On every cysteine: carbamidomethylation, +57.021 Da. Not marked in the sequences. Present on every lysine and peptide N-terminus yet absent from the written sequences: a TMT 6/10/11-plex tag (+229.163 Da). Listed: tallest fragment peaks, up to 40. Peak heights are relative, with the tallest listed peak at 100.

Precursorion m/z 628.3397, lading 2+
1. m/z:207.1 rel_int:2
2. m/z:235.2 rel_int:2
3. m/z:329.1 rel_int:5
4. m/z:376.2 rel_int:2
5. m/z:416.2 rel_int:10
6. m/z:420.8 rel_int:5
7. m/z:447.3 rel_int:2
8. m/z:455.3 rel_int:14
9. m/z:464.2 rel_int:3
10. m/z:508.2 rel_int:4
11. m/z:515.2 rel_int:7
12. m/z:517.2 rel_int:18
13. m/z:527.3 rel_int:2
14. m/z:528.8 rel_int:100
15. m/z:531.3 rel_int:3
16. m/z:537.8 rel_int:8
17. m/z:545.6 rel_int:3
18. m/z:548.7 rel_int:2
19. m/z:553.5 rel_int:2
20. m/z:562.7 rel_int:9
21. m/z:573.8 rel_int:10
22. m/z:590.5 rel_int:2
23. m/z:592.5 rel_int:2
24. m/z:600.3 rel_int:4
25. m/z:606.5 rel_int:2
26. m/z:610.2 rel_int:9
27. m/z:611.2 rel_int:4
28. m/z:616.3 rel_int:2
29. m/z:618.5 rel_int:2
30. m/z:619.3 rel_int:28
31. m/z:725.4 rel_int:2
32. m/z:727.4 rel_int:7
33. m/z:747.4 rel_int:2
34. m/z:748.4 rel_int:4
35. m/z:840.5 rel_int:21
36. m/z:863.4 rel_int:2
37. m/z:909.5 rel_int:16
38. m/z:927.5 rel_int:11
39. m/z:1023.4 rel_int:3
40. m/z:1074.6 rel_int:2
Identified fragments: 329.1 -> y2, 416.2 -> y3, 531.3 -> b3, 600.3 -> a4, 610.2 -> b4-H2O or y5-H2O, 619.3 -> precursor-H2O 2+, 725.4 -> y6, 727.4 -> b5, 840.5 -> b6, 909.5 -> b7-H2O, 927.5 -> b7, 1074.6 -> b8
Top candidate: ATEPVISFY, 0.99
Formula: C57[13C]4H91N10[15N]O17; Precursor mass error: -4.0 ppm; Intensity explained: 35%; Specificity: one end was not made by the enzyme

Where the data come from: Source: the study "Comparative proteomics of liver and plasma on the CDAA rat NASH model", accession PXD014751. In terms of species, the sample is from Rattus norvegicus. The sample: strain: Han Wistar (RjHan:WI); time: 12 weeks on diet; diet: CDAA and CSAA animals mixed in one TMT plex. The sample was digested using trypsin. The peptide ions were fragmented by CID; the mass spectrometer was Orbitrap Fusion Lumos. Fragment m/z values are accurate only to about 0.5.